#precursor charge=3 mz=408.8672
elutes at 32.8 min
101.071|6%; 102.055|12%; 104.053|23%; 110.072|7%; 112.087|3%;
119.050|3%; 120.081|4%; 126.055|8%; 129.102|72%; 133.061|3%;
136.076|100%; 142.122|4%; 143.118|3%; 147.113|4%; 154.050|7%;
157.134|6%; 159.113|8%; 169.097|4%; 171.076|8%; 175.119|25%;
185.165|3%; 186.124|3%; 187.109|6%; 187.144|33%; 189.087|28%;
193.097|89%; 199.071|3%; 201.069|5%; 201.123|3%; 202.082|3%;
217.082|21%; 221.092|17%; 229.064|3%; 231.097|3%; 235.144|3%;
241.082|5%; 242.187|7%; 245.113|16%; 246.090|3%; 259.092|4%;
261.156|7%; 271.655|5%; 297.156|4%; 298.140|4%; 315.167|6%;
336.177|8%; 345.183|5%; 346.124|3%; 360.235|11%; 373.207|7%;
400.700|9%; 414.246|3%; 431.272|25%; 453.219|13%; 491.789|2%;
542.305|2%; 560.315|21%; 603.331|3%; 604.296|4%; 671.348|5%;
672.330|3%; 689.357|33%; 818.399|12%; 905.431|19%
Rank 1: GYVSEEEAGKR
Confidence: 99%
Monoisotopic mass: 1223.5782 Da
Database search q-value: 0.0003
Neutral mass: 1223.580 Da
Fragment annotation:
* 175.119 = y1
* 360.235 = y3
* 431.272 = y4
* 560.315 = y5
* 689.357 = y6
* 345.183 = y6(2+)
* 818.399 = y7
* 905.431 = y8
* 453.219 = y8(2+)
* 221.092 = b2
* 414.246 = y4-NH3
* 542.305 = y5-H2O
* 271.655 = y5-H2O(2+)
* 671.348 = y6-H2O
* 672.330 = y6-NH3
* 336.177 = y6-H2O(2+)
* 400.700 = y7-H2O(2+)
* 193.097 = a2
* 159.113 = int(VS-CO)
* 169.097 = int(VS-H2O)
* 186.124 = int(GK)
* 187.109 = int(VS)
* 189.087 = int(SE-CO)
* 199.071 = int(SE-H2O)
* 217.082 = int(SE)
* 231.097 = int(EE-CO)
* 241.082 = int(EE-H2O)
* 259.092 = int(EE)
* 346.124 = int(SEE)
* 102.055 = immonium E
* 112.087 = immonium R-NH3
* 136.076 = immonium Y

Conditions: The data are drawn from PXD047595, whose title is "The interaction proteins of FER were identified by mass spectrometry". The sample was prepared from Arabidopsis thaliana. Conditions of this sample: genotype: FER-GFP transgenic; treatment: FER-GFP pull-down. The digest was prepared with trypsin. Fragmentation: HCD; instrument: Q Exactive Plus.